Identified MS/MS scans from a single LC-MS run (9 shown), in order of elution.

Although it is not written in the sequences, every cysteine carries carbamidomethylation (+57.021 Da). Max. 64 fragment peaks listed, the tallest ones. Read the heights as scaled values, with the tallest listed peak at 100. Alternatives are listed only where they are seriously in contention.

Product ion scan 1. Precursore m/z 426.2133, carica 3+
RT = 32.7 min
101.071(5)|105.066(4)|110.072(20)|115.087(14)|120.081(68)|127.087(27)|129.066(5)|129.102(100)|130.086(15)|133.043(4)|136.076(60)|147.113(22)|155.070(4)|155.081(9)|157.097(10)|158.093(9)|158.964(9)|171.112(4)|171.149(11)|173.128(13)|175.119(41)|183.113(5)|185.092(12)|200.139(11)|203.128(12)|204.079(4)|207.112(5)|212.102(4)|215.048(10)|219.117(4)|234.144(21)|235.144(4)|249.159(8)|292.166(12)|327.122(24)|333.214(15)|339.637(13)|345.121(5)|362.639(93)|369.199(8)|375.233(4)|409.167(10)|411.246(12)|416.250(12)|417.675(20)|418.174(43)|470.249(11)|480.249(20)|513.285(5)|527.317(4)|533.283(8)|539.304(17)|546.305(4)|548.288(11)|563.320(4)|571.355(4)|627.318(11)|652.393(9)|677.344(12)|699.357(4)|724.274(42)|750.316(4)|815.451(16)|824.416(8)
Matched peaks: 147.113 y1+, 234.144 y2+, 333.214 y3+, 480.249 y4+, 627.318 y5+, 292.166 b2+, 129.102 y1-H2O+, 130.086 y1-NH3+, 416.250 y4-CH4SO+, 563.320 y5-CH4SO+, 824.416 y8-CH4SO+, 120.081 imm(F), 136.076 imm(Y)
ID: YKPSSSFM(ox)VSK
P(correct): 99%
Other contenders: none found
Calculated mass: 1275.6169 Da | Organism: Felis catus

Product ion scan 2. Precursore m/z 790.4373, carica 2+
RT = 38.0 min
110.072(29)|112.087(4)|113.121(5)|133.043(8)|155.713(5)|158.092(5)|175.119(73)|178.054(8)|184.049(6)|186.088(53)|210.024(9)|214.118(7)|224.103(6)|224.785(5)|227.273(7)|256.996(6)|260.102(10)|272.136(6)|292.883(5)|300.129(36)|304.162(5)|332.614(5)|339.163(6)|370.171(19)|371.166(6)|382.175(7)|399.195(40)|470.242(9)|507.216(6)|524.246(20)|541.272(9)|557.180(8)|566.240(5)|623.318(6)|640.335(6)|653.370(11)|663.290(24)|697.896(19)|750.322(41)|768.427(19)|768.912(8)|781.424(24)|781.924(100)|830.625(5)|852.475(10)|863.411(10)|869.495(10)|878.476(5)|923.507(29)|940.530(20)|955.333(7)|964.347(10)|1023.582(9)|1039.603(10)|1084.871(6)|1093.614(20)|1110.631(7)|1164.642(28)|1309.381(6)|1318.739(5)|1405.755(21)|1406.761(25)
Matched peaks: 175.119 y1+, 304.162 y2+, 869.495 y7+, 940.530 y8+, 1039.603 y9+, 1110.631 y10+, 697.896 y13++, 186.088 b2+, 300.129 b3+, 399.195 b4+, 470.242 b5+, 541.272 b6+, 640.335 b7+, 1405.755 b14+, 653.370 y5-NH3+, 852.475 y7-NH3+, 923.507 y8-NH3+, 1093.614 y10-NH3+, 1164.642 y11-NH3+, 382.175 b4-NH3+, 524.246 b6-NH3+, 623.318 b7-NH3+, 158.092 a2+, 272.136 a3+, 781.424 prec-H2O++, 781.924 prec-NH3++, 214.118 int. NV, 112.087 imm(R-NH3), 1406.761 b14+ isotope
ID: NANVAAVAAQPLRER
P(correct): 99%
Other contenders: none found
Calculated mass: 1578.8590 Da | Organism: Felis catus

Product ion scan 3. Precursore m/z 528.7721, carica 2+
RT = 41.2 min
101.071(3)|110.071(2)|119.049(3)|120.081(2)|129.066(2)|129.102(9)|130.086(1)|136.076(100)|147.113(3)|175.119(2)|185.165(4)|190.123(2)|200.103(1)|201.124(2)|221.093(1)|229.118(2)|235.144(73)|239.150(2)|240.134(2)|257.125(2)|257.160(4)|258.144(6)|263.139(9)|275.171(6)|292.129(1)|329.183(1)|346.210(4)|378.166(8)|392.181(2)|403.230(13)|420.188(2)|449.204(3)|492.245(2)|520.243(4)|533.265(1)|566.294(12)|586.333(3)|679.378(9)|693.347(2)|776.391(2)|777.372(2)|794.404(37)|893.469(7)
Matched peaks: 147.113 y1+, 275.171 y2+, 346.210 y3+, 403.230 y4+, 566.294 y5+, 679.378 y6+, 794.404 y7+, 893.469 y8+, 263.139 b2+, 378.166 b3+, 129.102 y1-H2O+, 130.086 y1-NH3+, 257.160 y2-H2O+, 258.144 y2-NH3+, 329.183 y3-NH3+, 776.391 y7-H2O+, 777.372 y7-NH3+, 235.144 a2+, 129.066 int. GA, 200.103 int. AQ, 201.124 int. DL-CO, 221.093 int. YG, 229.118 int. DL, 257.125 int. GAQ, 292.129 int. YGA, 392.181 int. DLY, 420.188 int. YGAQ, 449.204 int. DLYG, 101.071 imm(Q), 136.076 imm(Y)
ID: YVDLYGAQK
P(correct): 99%
Other contenders: none found
Calculated mass: 1055.5288 Da | Organism: Felis catus

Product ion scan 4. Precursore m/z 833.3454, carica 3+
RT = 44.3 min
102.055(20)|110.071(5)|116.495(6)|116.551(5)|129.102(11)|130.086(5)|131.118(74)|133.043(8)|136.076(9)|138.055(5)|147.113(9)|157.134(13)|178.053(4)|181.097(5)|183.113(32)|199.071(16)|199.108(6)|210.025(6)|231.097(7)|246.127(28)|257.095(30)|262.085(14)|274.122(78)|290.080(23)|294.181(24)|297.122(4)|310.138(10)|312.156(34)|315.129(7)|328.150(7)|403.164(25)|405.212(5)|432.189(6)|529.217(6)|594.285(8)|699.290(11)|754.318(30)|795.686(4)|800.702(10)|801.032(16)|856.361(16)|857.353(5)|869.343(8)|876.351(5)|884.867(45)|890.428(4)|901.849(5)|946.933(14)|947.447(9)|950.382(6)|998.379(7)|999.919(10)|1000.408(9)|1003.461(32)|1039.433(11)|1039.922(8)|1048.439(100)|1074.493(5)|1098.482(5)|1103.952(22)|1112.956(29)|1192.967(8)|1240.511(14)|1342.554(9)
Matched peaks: 147.113 y1+, 294.181 y2+, 594.285 y5+, 754.318 y6+, 869.343 y7+, 998.379 y8+, 1240.511 y10+, 884.867 y14++, 999.919 y16++, 1048.439 y17++, 699.290 y17+++, 1112.956 y18++, 1192.967 y19++, 274.122 b2+, 403.164 b3+, 129.102 y1-H2O+, 130.086 y1-NH3+, 405.212 y3-H2O+, 876.351 y14-NH3++, 1039.433 y17-H2O++, 1039.922 y17-NH3++, 1103.952 y18-H2O++, 246.127 a2+, 181.097 int. PT-H2O, 199.108 int. PT, 231.097 int. TE, 262.085 int. CE-CO, 290.080 int. CE, 310.138 int. EPT-H2O, 328.150 int. EPT, 529.217 int. PCRD, 102.055 imm(E), 133.043 imm(C(cam))
ID: LCEPTEPCRDLEEDCGNEFK
P(correct): 99%
Other contenders: none found
Calculated mass: 2497.0196 Da | Organism: Felis catus

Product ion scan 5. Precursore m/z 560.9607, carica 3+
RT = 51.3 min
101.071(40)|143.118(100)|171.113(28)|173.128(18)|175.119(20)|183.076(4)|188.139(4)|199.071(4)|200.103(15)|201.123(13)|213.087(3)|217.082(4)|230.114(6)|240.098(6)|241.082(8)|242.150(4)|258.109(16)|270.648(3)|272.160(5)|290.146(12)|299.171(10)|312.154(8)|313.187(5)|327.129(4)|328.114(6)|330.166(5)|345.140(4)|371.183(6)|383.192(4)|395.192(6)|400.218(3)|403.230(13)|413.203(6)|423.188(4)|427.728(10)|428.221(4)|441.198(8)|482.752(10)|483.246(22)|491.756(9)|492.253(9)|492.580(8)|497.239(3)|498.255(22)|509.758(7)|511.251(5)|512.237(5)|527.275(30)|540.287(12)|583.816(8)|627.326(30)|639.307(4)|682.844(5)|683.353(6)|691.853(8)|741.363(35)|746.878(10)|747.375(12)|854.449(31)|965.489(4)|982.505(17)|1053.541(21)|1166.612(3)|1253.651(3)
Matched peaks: 175.119 y1+, 290.146 y2+, 403.230 y3+, 540.287 y4+, 270.648 y4++, 627.326 y5+, 741.363 y6+, 371.183 y6++, 854.449 y7+, 427.728 y7++, 982.505 y8+, 491.756 y8++, 1053.541 y9+, 527.275 y9++, 583.816 y10++, 1253.651 y11+, 691.853 y12++, 171.113 b2+, 299.171 b3+, 482.752 y8-H2O++, 483.246 y8-NH3++, 682.844 y12-H2O++, 746.878 y13-H2O++, 747.375 y13-NH3++, 497.239 b5-H2O+, 143.118 a2+, 173.128 int. SL-CO, 199.071 int. ES-H2O, 200.103 int. AQ, 201.123 int. SL, 217.082 int. ES, 230.114 int. QE-CO, 240.098 int. QE-H2O, 242.150 int. LQ, 258.109 int. QE, 272.160 int. SLA, 312.154 int. ESL-H2O, 313.187 int. LAQ, 327.129 int. QES-H2O, 330.166 int. ESL, 345.140 int. QES, 400.218 int. SLAQ, 101.071 imm(Q), 492.253 y8++ isotope
ID: GLQESLAQLNSHLDR
P(correct): 99%
Other contenders: none found
Calculated mass: 1679.8591 Da | Organism: Felis catus

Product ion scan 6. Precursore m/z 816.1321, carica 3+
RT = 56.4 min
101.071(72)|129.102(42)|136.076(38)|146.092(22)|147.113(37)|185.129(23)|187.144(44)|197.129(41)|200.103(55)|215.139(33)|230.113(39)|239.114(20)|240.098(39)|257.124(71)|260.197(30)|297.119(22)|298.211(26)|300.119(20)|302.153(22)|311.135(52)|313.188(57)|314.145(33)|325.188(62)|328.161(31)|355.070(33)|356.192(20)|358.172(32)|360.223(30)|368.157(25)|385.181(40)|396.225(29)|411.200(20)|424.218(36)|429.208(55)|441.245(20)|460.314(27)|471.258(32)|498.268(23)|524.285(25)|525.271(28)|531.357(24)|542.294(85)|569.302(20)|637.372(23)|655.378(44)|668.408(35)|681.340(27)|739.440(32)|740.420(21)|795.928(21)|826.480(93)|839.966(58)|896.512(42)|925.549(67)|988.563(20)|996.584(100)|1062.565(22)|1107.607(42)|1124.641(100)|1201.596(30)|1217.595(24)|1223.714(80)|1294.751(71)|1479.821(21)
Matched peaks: 147.113 y1+, 260.197 y2+, 187.144 y3++, 460.314 y4+, 531.357 y5+, 668.408 y6+, 739.440 y7+, 826.480 y8+, 925.549 y9+, 996.584 y10+, 1124.641 y11+, 1223.714 y12+, 1294.751 y13+, 1479.821 y15+, 740.420 y15++, 839.966 y17++, 896.512 y18++, 988.563 y20++, 215.139 b2+, 471.258 b4+, 542.294 b5+, 655.378 b6+, 129.102 y1-H2O+, 1107.607 y11-NH3+, 795.928 y16-NH3++, 197.129 b2-H2O+, 325.188 b3-H2O+, 524.285 b5-H2O+, 525.271 b5-NH3+, 637.372 b6-H2O+, 185.129 int. AI, 200.103 int. QA, 230.113 int. TQ, 257.124 int. QQ, 298.211 int. AII, 313.188 int. QAI, 314.145 int. AQN, 328.161 int. QQA, 356.192 int. NAAV, 358.172 int. TQQ, 385.181 int. AQNA, 429.208 int. TQQA, 441.245 int. QQAI, 101.071 imm(Q)
ID: ITQQAIIAQNAAVQAVSAHASILK
P(correct): 99%
Other contenders: none found
Calculated mass: 2445.3704 Da | Organism: Felis catus

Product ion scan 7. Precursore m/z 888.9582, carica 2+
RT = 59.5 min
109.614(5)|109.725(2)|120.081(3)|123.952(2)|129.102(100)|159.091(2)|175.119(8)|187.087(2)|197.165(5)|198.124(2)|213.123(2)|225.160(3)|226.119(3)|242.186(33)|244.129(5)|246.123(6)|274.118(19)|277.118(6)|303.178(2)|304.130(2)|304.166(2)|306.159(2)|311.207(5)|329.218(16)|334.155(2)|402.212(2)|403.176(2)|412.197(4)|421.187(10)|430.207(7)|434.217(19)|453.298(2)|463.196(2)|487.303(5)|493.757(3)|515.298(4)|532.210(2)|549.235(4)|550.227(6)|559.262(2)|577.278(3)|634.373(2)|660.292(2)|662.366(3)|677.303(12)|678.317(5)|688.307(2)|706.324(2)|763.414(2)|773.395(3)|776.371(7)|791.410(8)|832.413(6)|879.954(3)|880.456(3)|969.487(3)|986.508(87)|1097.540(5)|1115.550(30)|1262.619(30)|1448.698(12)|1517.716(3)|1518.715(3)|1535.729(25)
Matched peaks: 175.119 y1+, 303.178 y2+, 434.217 y3+, 677.303 y5+, 776.371 y6+, 986.508 y8+, 493.757 y8++, 1115.550 y9+, 1262.619 y10+, 1448.698 y11+, 1535.729 y12+, 832.413 y13++, 242.186 b2+, 329.218 b3+, 515.298 b4+, 662.366 b5+, 791.410 b6+, 969.487 y8-NH3+, 1097.540 y9-H2O+, 1517.716 y12-H2O+, 1518.715 y12-NH3+, 225.160 b2-NH3+, 311.207 b3-H2O+, 773.395 b6-H2O+, 487.303 a4+, 634.373 a5+, 763.414 a6+, 879.954 prec-H2O++, 246.123 int. SW-CO, 274.118 int. SW, 277.118 int. FE, 306.159 int. WF-CO, 334.155 int. WF, 402.212 int. KSW, 403.176 int. SWF-H2O, 421.187 int. SWF, 463.196 int. WFE, 550.227 int. SWFE, 120.081 imm(F), 159.091 imm(W), 880.456 prec-H2O++ isotope
ID: LKSWFEPLVQDMQR
P(correct): 99%
Other contenders: none found
Calculated mass: 1775.9029 Da | Organism: Felis catus

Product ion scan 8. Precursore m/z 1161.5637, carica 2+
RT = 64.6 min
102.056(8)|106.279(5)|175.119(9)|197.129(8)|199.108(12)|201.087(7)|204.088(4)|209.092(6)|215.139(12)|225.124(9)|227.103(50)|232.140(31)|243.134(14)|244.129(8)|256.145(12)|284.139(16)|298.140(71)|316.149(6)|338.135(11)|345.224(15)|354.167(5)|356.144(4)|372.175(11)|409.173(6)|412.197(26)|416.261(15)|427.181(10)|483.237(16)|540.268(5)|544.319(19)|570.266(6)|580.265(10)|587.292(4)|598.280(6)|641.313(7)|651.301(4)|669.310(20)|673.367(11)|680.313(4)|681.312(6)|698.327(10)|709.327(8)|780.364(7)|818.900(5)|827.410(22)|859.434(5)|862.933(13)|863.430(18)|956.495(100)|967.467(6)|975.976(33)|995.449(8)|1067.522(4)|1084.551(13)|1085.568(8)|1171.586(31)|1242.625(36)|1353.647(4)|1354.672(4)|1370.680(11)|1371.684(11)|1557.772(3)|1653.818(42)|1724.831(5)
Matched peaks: 175.119 y1+, 232.140 y2+, 345.224 y3+, 416.261 y4+, 544.319 y5+, 673.367 y6+, 859.434 y7+, 956.495 y8+, 1084.551 y9+, 1171.586 y10+, 1242.625 y11+, 1370.680 y12+, 1653.818 y14+, 827.410 y14++, 1724.831 y15+, 862.933 y15++, 975.976 y17++, 243.134 b2+, 372.175 b3+, 669.310 b6+, 1067.522 y9-NH3+, 1353.647 y12-NH3+, 818.900 y14-NH3++, 967.467 y17-NH3++, 225.124 b2-H2O+, 354.167 b3-H2O+, 580.265 b5-H2O+, 651.301 b6-H2O+, 102.056 a1+, 215.139 a2+, 641.313 a6+, 199.108 int. EP-CO, 201.087 int. EA, 209.092 int. EP-H2O, 227.103 int. EP, 256.145 int. PW-CO, 284.139 int. PW, 298.140 int. PEA, 338.135 int. EPE-H2O, 356.144 int. EPE, 412.197 int. PWQ, 427.181 int. EPEA, 483.237 int. APWQ, 570.266 int. PWQAS, 698.327 int. PWQASQ, 709.327 int. PEAPWQ, 863.430 y15++ isotope, 1371.684 y12+ isotope
ID: ELEPEAPWQASQPWEQALGR
P(correct): 99%
Other contenders: none found
Calculated mass: 2321.1077 Da | Organism: Felis catus

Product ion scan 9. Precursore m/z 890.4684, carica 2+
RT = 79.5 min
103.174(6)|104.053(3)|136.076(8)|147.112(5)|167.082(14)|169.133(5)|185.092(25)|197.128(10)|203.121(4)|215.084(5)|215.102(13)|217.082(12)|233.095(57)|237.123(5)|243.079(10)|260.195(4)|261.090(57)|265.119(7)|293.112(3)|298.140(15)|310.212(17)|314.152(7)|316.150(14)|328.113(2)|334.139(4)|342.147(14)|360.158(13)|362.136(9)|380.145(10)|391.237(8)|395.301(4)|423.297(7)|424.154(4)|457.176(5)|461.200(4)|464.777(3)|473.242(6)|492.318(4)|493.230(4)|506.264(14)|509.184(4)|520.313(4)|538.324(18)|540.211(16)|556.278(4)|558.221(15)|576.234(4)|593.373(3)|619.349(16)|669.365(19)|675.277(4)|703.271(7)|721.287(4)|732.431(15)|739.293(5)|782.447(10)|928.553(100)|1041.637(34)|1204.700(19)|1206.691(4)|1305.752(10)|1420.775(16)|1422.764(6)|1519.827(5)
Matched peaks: 147.112 y1+, 260.195 y2+, 391.237 y3+, 506.264 y4+, 619.349 y5+, 732.431 y6+, 928.553 y8+, 464.777 y8++, 1041.637 y9+, 1204.700 y10+, 1305.752 y11+, 1420.775 y12+, 261.090 b2+, 360.158 b3+, 576.234 b5+, 739.293 b6+, 243.079 b2-H2O+, 342.147 b3-H2O+, 457.176 b4-H2O+, 558.221 b5-H2O+, 721.287 b6-H2O+, 233.095 a2+, 169.133 int. PV-CO, 197.128 int. PV, 215.102 int. VD, 217.082 int. DT, 237.123 int. TY-CO, 265.119 int. TY, 298.140 int. VDT-H2O, 310.212 int. LPV, 316.150 int. VDT, 362.136 int. DTY-H2O, 380.145 int. DTY, 423.297 int. LPVI, 473.242 int. ILDM, 493.230 int. DTYL, 538.324 int. PVILD, 669.365 int. PVILDM, 104.053 imm(M), 136.076 imm(Y)
ID: EMVDTYLPVILDMIK
P(correct): 99%
Other contenders: none found
Calculated mass: 1778.9198 Da | Organism: Felis catus

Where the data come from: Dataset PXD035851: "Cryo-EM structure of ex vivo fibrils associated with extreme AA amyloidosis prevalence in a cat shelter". Source species: Felis catus. Sample details: strain: domestic short hair; material: kidney; health: AA amyloidosis with renal failure; setting: animal shelter. Proteolysis was carried out with trypsin. Instrument used: Q Exactive. Fragmentation used: HCD.